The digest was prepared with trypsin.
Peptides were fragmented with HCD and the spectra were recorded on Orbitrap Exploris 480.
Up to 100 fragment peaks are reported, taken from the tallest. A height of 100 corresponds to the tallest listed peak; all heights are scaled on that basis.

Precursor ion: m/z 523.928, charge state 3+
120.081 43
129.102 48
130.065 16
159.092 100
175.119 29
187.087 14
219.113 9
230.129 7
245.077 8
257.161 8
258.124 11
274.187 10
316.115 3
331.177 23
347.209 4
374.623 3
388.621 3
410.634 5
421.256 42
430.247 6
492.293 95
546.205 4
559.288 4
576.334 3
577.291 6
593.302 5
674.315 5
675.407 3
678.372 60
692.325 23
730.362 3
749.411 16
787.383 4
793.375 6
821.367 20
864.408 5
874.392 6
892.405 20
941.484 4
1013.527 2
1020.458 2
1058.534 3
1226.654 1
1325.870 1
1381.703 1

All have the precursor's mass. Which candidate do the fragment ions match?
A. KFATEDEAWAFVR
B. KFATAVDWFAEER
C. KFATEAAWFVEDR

Option A. Count the b and y ions that match: 10 for A, 2 for B and 3 for C.

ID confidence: 99%
Peak annotations:
159.09 immonium W
492.29 y4
678.37 y5
120.08 immonium F
421.26 y3
175.12 y1
331.18 y5-NH3++
692.33 b6
892.41 b8
821.37 b7
749.41 y6
258.12 internal AW
274.19 y2
219.11 internal FA
245.08 internal ED
257.16 y2-NH3
230.13 internal AW-CO
430.25 b4-H2O
793.38 a7
874.39 b8-H2O
864.41 a8
674.32 b6-H2O
347.21 b3
559.29 b5-H2O
316.12 internal DEA